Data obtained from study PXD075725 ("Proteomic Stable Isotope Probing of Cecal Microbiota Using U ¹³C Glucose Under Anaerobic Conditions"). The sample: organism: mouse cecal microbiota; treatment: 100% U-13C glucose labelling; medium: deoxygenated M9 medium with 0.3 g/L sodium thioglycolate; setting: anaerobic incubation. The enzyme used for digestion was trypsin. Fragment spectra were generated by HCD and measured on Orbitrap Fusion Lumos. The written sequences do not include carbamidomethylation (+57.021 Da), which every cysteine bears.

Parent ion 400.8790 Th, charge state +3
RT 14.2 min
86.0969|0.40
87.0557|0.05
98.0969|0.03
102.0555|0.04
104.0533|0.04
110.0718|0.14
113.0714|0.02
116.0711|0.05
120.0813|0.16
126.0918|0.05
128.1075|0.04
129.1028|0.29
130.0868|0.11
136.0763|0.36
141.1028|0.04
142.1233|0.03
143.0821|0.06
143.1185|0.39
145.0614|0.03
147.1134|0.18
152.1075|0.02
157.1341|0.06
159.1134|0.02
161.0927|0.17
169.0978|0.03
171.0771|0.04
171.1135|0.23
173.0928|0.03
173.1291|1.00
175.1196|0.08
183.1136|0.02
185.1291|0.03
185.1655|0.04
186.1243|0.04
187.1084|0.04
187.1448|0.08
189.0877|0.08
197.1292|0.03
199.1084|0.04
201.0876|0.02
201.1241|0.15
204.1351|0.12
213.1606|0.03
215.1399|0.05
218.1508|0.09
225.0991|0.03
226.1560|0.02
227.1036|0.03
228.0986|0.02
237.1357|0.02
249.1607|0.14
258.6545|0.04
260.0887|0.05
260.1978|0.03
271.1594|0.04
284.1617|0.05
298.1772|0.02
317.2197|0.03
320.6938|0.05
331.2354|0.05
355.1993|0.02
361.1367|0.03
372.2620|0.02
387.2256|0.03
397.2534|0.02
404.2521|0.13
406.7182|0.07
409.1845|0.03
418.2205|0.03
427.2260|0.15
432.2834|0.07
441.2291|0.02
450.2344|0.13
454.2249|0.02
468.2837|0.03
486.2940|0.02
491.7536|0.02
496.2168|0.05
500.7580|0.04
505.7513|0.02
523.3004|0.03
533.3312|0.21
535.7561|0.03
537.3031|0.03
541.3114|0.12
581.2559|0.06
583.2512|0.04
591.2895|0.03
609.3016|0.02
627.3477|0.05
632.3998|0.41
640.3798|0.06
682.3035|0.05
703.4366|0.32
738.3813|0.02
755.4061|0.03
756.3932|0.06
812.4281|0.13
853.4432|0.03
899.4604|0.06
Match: SLTSGDVHSLGK, 0.99
Chemical formula: C50H85N15O19; Error: +0.5 ppm; Backbone bonds with an ion: 10 of 11; Neutral mass: 1199.615 Da; Residues whose order the peaks leave open: S1-L2
Interpreted peaks: 173.1291 = a2, 86.0969 = imm(L/I), 129.1028 = y1-H2O, 147.1134 = y1, 201.1241 = b2, 110.0718 = imm(H), 812.4281 = y8, 450.2344 = y9++, 404.2521 = y4, 541.3114 = y5, 204.1351 = y2, 130.0868 = y1-NH3, 406.7182 = y8++, 899.4604 = y9, 640.3798 = y6, 260.0887 = int(SGD), 320.6938 = y6++, 284.1617 = b3-H2O, 187.1084 = y2-NH3, 500.7580 = y10++, 271.1594 = y5++, 186.1243 = y2-H2O, 387.2256 = y4-NH3, 317.2197 = y3, 755.4061 = y7, 361.1367 = int(TSGD), 409.1845 = int(GDVH), 523.3004 = y5-H2O, 441.2291 = y9-H2O++, 183.1136 = b2-H2O, 491.7536 = y10-H2O++, 159.1134 = y3++, 738.3813 = y7-NH3